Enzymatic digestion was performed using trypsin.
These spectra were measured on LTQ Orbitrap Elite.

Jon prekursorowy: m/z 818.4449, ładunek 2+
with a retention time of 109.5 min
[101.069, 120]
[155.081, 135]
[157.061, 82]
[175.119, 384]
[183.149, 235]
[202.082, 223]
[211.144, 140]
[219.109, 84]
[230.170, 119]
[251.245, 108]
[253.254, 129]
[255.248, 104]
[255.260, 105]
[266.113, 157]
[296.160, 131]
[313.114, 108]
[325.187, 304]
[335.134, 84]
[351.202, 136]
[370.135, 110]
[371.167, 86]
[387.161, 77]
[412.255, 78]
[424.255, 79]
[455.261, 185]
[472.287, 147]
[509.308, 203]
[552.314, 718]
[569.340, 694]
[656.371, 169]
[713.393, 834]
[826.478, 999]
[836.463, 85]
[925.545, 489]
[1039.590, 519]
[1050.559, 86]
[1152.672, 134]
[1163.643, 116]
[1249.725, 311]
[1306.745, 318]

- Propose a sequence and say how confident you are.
  SNQGPLNVLGSPPTVR (0.99)

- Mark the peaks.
  - 155.081: internal GP
- 175.119: y1
- 183.149: internal PL-CO
- 202.082: b2
- 211.144: internal PL
- 296.160: internal PPT
- 313.114: b3-NH3
- 325.187: internal PLN
- 370.135: b4-NH3
- 387.161: b4
- 424.255: internal PLNV
- 455.261: y4-NH3
- 472.287: y4
- 552.314: y5-NH3
- 569.340: y5
- 656.371: y6
- 713.393: y7
- 826.478: y8
- 925.545: y9
- 1039.590: y10
- 1152.672: y11
- 1249.725: y12
- 1306.745: y13

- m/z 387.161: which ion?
  The ion b4 accounts for m/z 387.161: the first 4 residues (SNQG), charge 1+.

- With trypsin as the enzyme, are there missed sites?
  Missed sites: 0.

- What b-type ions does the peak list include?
  b2 and b4.

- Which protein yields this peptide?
  Hemicentin (MGAL_10B047027, A0A8B6FU41), residues 2039 to 2054.